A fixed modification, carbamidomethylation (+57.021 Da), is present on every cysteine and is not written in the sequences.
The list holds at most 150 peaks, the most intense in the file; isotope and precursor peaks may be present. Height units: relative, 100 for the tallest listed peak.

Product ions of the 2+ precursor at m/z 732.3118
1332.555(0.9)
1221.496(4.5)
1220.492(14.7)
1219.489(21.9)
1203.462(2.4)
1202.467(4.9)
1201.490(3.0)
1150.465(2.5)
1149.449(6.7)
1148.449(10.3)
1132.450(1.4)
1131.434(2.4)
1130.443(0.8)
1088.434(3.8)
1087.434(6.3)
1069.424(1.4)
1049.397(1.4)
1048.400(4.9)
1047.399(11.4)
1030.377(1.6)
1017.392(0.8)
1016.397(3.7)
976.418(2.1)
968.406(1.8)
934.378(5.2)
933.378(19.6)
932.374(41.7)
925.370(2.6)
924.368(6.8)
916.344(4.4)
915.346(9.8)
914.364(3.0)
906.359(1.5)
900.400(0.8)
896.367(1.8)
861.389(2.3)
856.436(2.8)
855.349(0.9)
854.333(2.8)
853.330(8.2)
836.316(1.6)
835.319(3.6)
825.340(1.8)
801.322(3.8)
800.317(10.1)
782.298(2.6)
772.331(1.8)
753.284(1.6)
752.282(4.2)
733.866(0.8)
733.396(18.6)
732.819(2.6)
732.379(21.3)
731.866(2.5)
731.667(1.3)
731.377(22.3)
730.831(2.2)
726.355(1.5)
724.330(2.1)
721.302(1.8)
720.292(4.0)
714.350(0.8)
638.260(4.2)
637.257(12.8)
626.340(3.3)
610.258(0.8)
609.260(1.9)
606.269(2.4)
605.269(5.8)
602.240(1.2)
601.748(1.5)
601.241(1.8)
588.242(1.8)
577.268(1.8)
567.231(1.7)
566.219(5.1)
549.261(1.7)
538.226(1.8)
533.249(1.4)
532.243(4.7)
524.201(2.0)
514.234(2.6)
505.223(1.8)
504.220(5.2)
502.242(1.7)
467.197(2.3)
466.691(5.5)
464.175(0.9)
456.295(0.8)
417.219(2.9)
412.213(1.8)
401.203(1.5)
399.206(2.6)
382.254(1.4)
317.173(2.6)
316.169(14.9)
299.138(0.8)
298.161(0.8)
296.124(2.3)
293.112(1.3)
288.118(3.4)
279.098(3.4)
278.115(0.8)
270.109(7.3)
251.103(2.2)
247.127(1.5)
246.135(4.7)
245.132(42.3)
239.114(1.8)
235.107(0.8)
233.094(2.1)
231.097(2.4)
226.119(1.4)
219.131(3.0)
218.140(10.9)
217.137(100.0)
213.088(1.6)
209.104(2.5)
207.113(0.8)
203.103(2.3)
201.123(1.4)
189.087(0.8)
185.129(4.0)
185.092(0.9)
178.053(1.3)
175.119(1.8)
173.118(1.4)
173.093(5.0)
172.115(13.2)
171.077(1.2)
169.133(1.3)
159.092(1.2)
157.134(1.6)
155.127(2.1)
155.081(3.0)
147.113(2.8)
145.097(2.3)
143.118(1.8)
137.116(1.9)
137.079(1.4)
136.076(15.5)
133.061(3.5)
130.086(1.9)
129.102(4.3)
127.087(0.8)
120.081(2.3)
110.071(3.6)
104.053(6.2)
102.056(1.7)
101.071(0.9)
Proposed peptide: MIATDPDDTHAYN
How sure: firm, 99%
Modified residues: none | Molecular formula: C61H90N16O24S | Calculated monoisotopic mass: 1462.6035 Da | Share of listed intensity explained: 67% | Source protein: Collagen alpha-1(XII) chain (COL12A1, Q99715) | Neutral mass: 1462.609 Da
Matched peaks:
104.053 imm M
110.071 imm H
133.061 y1
136.076 imm Y
137.079 imm Y iso1
145.097 internal-AT-CO
155.081 internal-AT-H2O
157.134 internal-IA-CO
173.093 internal-AT
185.092 internal-DP-CO
185.129 internal-IA
207.113 internal-AY-CO
209.104 internal-HA
213.088 internal-DP
217.137 a2
218.140 a2 iso1
235.107 internal-AY
239.114 internal-TH
245.132 b2
246.135 b2 iso1
270.109 internal-ATD-H2O
278.115 y2-H2O
279.098 y2-NH3
288.118 internal-ATD
296.124 y2
298.161 b3-H2O
316.169 b3
317.173 b3 iso1
399.206 b4-H2O
401.203 internal-IATD
417.219 b4
466.691 y8++
467.197 y8++ iso1
504.220 y4
505.223 y4 iso1
514.234 b5-H2O
524.201 y9++
532.243 b5
533.249 b5 iso1
566.219 y10-NH3++
588.242 y5-NH3
601.241 y11-H2O++
601.748 y11-H2O++ iso1
605.269 y5
606.269 y5 iso1
637.257 internal-PDDTHA
638.260 internal-PDDTHA iso1
720.292 y6
721.302 y6 iso1
835.319 y7
836.316 y7 iso1
914.364 y8-H2O
915.346 y8-NH3
916.344 y8-NH3 iso1
932.374 y8
933.378 y8 iso1
934.378 y8 iso2
1030.377 y9-NH3
1047.399 y9
1048.400 y9 iso1
1049.397 y9 iso2
1130.443 y10-H2O
1131.434 y10-NH3
1148.449 y10
1149.449 y10 iso1
1202.467 y11-NH3
1203.462 y11-NH3 iso1
1219.489 y11
1220.492 y11 iso1
1221.496 y11 iso2

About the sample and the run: The sample was obtained from Homo sapiens. Conditions of this sample: material: prostate tissue, FFPE radical prostatectomy; extract: whole cell protein extract, FASP digest; method: super-SILAC spike-in, SAX fractionation, Q Exactive. The peptide ions were fragmented by HCD.